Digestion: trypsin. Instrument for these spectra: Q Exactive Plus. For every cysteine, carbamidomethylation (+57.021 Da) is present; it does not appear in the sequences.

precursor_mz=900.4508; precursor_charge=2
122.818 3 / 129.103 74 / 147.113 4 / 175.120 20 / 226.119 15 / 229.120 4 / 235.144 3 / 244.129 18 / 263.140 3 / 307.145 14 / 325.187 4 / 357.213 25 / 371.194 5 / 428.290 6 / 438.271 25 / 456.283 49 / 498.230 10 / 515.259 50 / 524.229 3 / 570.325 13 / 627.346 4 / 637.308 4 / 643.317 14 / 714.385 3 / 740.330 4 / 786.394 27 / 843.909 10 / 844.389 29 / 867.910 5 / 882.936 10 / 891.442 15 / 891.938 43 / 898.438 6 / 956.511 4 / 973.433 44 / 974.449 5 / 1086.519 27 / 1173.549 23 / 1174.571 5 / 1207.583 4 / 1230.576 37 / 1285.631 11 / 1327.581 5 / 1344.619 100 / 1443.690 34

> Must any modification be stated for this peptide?
No, nothing to report.

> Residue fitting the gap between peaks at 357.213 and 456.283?
The gap equals 99.070 and corresponds to valine (V), which has a residue mass of 99.068.

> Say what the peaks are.
| m/z | ion |
|---|---|
| 175.120 | y1 |
| 515.259 | y4 |
| 643.317 | y5 |
| 844.389 | y7 |
| 973.433 | y8 |
| 1086.519 | y9 |
| 1173.549 | y10 |
| 1230.576 | y11 |
| 1344.619 | y12 |
| 1443.690 | y13 |
| 786.394 | y14²⁺ |
| 843.909 | y15²⁺ |
| 229.120 | b2 |
| 357.213 | b3 |
| 456.283 | b4 |
| 570.325 | b5 |
| 627.346 | b6 |
| 714.385 | b7 |
| 956.511 | b9 |
| 1285.631 | b12 |
| 498.230 | y4-NH3 |
| 740.330 | y6-NH3 |
| 1327.581 | y12-NH3 |
| 438.271 | b4-H2O |
| 428.290 | a4 |
| 891.442 | precursor-H2O²⁺ |
| 891.938 | precursor-NH3²⁺ |
| 226.119 | int(QP) |
| 244.129 | int(DK) |

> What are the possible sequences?
IDKVNGSIESNQPNER
Posterior probability: 99%

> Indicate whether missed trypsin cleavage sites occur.
1 missed, following K3.